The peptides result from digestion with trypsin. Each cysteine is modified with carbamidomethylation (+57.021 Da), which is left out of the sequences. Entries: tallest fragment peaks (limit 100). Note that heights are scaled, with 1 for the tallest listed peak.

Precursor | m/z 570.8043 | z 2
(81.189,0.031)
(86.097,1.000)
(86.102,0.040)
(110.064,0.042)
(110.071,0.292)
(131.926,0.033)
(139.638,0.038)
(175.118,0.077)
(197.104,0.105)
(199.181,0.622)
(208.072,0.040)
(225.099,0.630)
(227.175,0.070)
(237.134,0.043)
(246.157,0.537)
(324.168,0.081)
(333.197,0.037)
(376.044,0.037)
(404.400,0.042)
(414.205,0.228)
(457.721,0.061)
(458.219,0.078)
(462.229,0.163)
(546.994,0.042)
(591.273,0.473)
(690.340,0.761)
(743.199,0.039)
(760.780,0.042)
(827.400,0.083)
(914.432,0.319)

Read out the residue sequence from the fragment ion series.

Precursor m/z 570.8043 at 2+ works out to 1139.594 Da neutral mass.

From the C-terminus, the y series, with water plus one proton (19.018) as its origin:
y1 175.118: +156.100 = R
y2 246.157: +71.039 = A
y4 462.229: +216.072 = possibly D + T, or E + S
y5 591.273: +129.044 = E
y6 690.340: +99.067 = V
y7 827.400: +137.060 = H
y8 914.432: +87.032 = S
MH+ - last y ion: 226.17 = a mass that would fit L/I + L/I

That gives (226.17 Da)SHVE(216.072 Da)AR; these steps do not settle the rest.

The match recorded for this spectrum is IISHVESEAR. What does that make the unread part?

II weighs 226.168, for the gap of 226.17.
SE weighs 216.075, for the gap of 216.072.
Total: 1139.593 Da calculated, 1139.594 Da from the precursor.

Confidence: 99%
Assigned peaks: immonium L/I (86.097); immonium H (110.071); y1 (175.118); internal SH-28 (197.104); a2 (199.181); internal SH (225.099); b2 (227.175); internal HV (237.134); y2 (246.157); internal SHV (324.168); y7^2+ (414.205); y8^2+ (457.721); y4 (462.229); y5 (591.273); y6 (690.340); y7 (827.400); y8 (914.432)